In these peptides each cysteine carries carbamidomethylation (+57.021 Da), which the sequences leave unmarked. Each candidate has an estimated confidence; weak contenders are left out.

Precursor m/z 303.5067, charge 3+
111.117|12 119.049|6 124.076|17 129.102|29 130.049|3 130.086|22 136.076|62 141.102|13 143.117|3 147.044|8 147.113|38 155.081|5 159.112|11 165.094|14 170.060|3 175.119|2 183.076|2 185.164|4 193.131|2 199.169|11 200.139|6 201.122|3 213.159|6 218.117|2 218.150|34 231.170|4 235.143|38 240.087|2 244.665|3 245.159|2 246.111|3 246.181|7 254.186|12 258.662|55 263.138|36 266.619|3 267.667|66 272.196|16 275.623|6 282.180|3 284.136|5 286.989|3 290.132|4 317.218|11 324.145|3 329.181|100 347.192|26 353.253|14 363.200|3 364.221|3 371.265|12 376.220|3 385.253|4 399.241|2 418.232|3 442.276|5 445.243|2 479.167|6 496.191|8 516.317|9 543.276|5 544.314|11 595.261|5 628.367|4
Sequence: YVLSVEAK
Confidence in the match: high, 98%
Modifications: none | Elemental formula: C42H69N9O13 | Precursor error: -3.5 ppm | Backbone bonds with an ion: 5 of 7 | From protein: Protocadherin gamma-B1 (PCDHGB1, Q9Y5G3) | Precursor neutral mass: 907.498 Da | Order taken from the database: Y1-V2, S4-V5
Identified fragments: 129.102: y1-H2O | 130.086: y1-NH3 | 136.076: immonium Y | 147.113: y1 | 165.094: y3-H2O++ | 185.164: VL-CO internal | 200.139: y2-H2O | 201.122: y2-NH3 | 213.159: VL internal | 218.150: y2 | 235.143: a2 | 263.138: b2 | 329.181: y3-H2O | 347.192: y3 | 364.221: y7-H2O++ | 376.220: b3 | 445.243: b4-H2O | 544.314: b5-H2O | 628.367: y6-H2O

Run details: The sample material stems from Homo sapiens. Proteolysis was carried out with trypsin. Fragmentation method: HCD.